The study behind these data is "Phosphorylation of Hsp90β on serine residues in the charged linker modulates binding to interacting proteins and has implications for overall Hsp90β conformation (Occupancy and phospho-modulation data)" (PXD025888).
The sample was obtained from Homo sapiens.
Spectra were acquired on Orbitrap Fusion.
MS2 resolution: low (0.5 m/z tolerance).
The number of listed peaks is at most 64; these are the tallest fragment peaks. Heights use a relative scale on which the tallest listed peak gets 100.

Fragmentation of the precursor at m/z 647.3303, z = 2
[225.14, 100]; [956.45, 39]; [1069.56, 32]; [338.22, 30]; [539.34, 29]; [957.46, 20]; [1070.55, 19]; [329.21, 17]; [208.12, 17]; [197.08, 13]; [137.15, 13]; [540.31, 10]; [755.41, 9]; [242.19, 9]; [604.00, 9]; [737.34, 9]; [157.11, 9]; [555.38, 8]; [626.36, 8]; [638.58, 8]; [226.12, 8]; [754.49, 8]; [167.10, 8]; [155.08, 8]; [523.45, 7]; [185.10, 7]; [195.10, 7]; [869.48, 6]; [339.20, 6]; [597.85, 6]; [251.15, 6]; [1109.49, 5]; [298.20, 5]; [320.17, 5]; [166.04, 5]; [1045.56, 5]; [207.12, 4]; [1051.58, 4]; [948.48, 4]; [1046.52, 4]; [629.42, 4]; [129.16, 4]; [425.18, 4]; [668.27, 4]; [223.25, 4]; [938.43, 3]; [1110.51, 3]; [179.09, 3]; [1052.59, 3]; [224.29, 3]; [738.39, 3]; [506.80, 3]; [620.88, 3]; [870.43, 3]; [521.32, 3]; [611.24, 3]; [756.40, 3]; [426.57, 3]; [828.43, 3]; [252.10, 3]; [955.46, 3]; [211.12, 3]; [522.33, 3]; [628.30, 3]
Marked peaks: y(1) (155.08), y(2) (242.19), y(3) (329.21), y(5) (539.34), y(6) (626.36), y(7) (754.49), y(8) (869.48), y(9) (956.45), y(10) (1069.56), y(11)++ (604.00), b(2) (225.14), b(3) (338.22), b(5) (540.31), b(6) (668.27), b(7) (755.41), y(1)-H2O (137.15), y(5)-H2O (521.32), y(9)-H2O (938.43), y(10)-H2O (1051.58), b(2)-H2O (207.12), b(2)-NH3 (208.12), b(3)-H2O (320.17), b(7)-H2O (737.34), b(9)-NH3 (948.48), a(2) (197.08), b(7) M+1 (756.40), y(8) M+1 (870.43), y(9) M+1 (957.46), y(10) M+1 (1070.55)
Peptide: SHISDQSPLSSK[Label:13C(6)15N(2)]
Chance of being right: 99%
Alternative assignments: none
Modifications: a heavy SILAC label on K12 | Elemental formula: C47[13C]6H88N14[15N]2O21 | Precursor error: +0.7 ppm | Matched intensity: 73% | Source protein: Lamina-associated polypeptide 2, isoform alpha (TMPO, P42166) | Residues: 345-356 | Organism: Homo sapiens | Precursor neutral mass: 1292.646 Da | Residues whose order the peaks leave open: P8-L9